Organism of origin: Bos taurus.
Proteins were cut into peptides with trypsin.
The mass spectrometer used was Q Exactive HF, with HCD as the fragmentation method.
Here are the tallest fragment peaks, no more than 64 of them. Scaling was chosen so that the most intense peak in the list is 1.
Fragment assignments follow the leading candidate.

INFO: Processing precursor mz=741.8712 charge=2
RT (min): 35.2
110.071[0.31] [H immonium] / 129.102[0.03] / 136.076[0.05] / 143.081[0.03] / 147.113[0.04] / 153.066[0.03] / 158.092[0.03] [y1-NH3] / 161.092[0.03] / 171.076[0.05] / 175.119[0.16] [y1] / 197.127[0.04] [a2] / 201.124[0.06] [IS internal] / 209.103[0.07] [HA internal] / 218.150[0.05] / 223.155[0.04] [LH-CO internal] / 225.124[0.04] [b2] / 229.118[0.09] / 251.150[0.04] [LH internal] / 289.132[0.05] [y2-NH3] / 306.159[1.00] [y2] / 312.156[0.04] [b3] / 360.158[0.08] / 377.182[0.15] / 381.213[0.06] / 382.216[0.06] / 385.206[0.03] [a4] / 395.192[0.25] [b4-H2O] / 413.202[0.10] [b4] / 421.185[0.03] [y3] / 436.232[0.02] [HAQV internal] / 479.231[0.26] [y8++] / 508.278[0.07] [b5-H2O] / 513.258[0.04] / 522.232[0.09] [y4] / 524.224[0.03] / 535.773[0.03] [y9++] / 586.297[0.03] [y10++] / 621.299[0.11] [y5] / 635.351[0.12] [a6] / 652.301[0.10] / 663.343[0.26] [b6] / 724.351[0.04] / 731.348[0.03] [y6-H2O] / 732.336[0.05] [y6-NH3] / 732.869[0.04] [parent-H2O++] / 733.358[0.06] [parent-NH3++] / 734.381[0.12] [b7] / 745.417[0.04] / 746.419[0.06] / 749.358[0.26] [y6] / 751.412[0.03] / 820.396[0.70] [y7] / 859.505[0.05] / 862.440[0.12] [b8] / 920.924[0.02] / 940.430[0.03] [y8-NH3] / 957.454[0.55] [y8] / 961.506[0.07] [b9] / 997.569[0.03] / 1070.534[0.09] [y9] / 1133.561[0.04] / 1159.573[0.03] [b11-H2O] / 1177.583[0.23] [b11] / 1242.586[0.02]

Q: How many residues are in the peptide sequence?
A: Peptide length = 13 residues.

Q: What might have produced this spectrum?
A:
  [Gln->pyro-Glu]-QISTLHAQVTDMR, 99%

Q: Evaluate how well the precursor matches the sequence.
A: Calculated m/z 741.8721 implies an error of -1.2 ppm.